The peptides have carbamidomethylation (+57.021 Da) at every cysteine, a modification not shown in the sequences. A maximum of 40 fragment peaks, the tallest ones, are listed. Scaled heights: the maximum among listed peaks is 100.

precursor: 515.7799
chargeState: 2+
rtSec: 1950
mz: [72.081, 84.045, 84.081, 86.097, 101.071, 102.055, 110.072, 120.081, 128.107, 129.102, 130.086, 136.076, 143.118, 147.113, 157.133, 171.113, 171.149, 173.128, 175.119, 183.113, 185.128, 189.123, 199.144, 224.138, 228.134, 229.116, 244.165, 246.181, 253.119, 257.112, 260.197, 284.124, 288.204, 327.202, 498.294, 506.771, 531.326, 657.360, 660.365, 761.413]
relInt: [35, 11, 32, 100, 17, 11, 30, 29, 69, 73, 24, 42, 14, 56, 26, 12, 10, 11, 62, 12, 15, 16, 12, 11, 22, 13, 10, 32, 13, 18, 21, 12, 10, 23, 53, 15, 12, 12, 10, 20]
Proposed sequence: [+42.0106]-LNTEDIKR (fair)
What each peak is:
mz,ion
175.12,y1
531.33,y4
660.37,y5
761.41,y6
253.12,b2-NH3
128.11,a1
506.77,precursor-H2O²⁺
84.05,immonium E-H2O
84.08,immonium K-NH3
86.10,immonium L/I
102.06,immonium E

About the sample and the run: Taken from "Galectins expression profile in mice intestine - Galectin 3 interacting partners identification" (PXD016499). The sample was obtained from Mus musculus. The sample: strain: C57BL/6; material: jejunum enterocytes. Proteins were subjected to digestion with trypsin. Method used for fragmentation: HCD.